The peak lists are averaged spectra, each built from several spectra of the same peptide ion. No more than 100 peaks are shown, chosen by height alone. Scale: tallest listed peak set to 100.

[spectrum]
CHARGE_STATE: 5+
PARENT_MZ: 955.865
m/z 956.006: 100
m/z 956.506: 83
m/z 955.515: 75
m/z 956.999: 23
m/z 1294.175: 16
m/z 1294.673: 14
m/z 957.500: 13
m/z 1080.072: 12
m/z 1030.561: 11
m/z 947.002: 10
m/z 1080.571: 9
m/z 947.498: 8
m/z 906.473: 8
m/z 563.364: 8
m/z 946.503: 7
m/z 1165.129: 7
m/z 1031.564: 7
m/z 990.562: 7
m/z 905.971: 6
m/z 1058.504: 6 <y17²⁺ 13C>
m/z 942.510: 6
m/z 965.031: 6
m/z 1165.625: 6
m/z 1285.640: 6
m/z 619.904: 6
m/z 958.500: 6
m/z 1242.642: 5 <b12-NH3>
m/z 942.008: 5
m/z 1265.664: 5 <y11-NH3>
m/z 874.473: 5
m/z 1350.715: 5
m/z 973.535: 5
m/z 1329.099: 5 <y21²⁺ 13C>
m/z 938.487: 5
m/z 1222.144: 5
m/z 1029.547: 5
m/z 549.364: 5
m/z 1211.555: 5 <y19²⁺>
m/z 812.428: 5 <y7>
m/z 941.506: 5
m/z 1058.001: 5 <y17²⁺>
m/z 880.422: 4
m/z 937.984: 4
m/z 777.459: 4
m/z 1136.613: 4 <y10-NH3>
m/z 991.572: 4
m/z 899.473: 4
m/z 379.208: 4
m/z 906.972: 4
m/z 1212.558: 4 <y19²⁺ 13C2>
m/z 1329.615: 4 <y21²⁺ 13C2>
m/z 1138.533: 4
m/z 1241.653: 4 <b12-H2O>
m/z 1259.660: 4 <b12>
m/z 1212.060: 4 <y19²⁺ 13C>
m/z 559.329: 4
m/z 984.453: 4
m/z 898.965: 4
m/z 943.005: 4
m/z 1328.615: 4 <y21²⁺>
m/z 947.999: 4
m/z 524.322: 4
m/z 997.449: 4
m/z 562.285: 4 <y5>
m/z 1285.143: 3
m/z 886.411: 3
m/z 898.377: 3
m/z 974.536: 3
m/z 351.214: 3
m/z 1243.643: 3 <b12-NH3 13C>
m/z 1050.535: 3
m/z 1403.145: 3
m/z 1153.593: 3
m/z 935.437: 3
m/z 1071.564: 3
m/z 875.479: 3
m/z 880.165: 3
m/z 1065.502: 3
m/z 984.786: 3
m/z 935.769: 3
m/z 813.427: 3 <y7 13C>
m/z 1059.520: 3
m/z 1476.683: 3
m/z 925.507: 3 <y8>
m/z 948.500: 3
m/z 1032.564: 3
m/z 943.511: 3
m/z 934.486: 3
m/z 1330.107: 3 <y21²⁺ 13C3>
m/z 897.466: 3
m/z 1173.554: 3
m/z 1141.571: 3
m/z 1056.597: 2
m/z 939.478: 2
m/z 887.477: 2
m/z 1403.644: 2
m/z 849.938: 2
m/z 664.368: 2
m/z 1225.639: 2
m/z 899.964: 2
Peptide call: QYTTLEKPVAGAPQVLEFFSFFC[Carbamidomethyl]PHC[Carbamidomethyl]YQFEEVLHISDNVK
Estimated probability: 0.60
Next best: none of these, probability 0.40

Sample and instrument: The sample originates from Escherichia coli. Fragmentation by HCD.